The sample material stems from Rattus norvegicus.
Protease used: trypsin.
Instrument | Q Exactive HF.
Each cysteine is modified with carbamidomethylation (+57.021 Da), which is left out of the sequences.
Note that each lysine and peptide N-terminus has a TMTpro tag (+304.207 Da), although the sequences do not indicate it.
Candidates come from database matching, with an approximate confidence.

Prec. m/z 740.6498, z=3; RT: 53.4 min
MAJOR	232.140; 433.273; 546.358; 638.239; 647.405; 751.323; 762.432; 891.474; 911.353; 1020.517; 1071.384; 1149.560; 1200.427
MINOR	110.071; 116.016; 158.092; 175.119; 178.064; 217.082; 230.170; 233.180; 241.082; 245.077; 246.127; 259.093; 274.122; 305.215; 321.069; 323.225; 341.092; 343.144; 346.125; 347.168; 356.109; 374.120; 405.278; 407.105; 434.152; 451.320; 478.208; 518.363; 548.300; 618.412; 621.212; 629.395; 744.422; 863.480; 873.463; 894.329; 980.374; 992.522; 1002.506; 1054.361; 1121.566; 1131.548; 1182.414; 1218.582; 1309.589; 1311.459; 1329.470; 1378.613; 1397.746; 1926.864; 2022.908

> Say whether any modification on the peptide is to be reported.
None to report.

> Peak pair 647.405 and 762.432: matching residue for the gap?
Subtraction gives 115.027, which matches the residue mass of aspartate (D) (115.027).

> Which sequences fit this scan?
QLTDEEECCICMDGR - firm, 99%

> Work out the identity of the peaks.
y1-NH3 (158.092), y1 (175.119), int(TD) (217.082), y2 (232.140), int(EE-H2O) (241.082), int(DE) (245.077), int(CI-CO) (246.127), int(EE) (259.093), int(CI) (274.122), tag ion (305.215), int(CC) (321.069), int(TDE) (346.125), y3 (347.168), int(DEE-H2O) (356.109), int(DEE) (374.120), a1 (405.278), int(CMD) (407.105), b1 (433.273), int(CCI) (434.152), y4 (478.208), a2 (518.363), b2 (546.358), y5-NH3 (621.212), b3-H2O (629.395), y5 (638.239), b3 (647.405), b4-H2O (744.422), y6 (751.323), b4 (762.432), a5 (863.480), b5-H2O (873.463), b5 (891.474), y7 (911.353), a6 (992.522), b6-H2O (1002.506), b6 (1020.517), y8-NH3 (1054.361), y8 (1071.384), a7 (1121.566), b7-H2O (1131.548), b7 (1149.560), y9-H2O (1182.414), y9 (1200.427), b8 (1309.589), y10-H2O (1311.459), y10 (1329.470)

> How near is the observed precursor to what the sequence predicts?
Against the calculated m/z of 740.6502, the error is -0.5 ppm.

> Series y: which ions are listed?
y1, y2, y3, y4, y5, y6, y7, y8, y9 and y10.